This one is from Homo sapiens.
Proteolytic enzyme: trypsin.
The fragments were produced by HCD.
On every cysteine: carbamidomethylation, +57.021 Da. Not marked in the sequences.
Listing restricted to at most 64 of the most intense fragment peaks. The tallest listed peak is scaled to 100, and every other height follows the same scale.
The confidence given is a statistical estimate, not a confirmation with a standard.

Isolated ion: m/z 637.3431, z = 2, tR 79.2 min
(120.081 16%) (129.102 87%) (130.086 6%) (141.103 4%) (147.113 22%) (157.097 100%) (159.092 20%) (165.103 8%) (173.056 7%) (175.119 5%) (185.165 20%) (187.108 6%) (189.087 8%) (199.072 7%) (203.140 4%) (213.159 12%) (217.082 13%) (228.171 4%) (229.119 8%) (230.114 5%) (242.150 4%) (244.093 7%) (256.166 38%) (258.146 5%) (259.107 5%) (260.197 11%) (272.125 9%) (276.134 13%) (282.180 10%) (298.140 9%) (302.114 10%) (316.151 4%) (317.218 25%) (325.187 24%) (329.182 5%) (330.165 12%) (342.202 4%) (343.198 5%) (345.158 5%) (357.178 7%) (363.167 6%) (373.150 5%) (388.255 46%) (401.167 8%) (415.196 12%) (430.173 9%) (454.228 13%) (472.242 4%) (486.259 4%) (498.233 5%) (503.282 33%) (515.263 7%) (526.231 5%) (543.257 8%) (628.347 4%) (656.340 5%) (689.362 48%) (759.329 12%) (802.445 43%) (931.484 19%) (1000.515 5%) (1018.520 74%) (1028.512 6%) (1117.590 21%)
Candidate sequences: {"[Carbamyl]-LVSELWDAGIK": "secure"}
Modifications: carbamylation on the N-terminus
Calculated mass: 1272.6714 Da
Explained intensity: 78%
Protein: Histidine--tRNA ligase, cytoplasmic (HARS1, P12081)
Protein's organism: Homo sapiens
Order not fixed by the main ion series: none
Marked peaks: 157.097 b1, 129.102 a1, 1018.520 y9, 689.362 y6, 388.255 y4, 802.445 y7, 256.166 b2, 503.282 y5, 317.218 y3, 325.187 b3-H2O, 147.113 y1, 1117.590 y10, 159.092 Imm-W, 931.484 y8, 454.228 b4-H2O, 217.082 int(SE), 415.196 int(LWD), 330.165 int(SEL), 260.197 y2, 302.114 int(WD), 298.140 int(VSE-H2O), 430.173 int(WDAG), 189.087 int(SE-CO), 199.072 int(SE-H2O), 357.178 int(DAGI), 244.093 int(DAG), 130.086 y1-NH3, 187.108 int(VS), 343.198 b3, 1000.515 y9-H2O, 373.150 int(WDA), 486.259 y5-NH3, 316.151 int(VSE), 242.150 int(AGI), 228.171 a2, 472.242 b4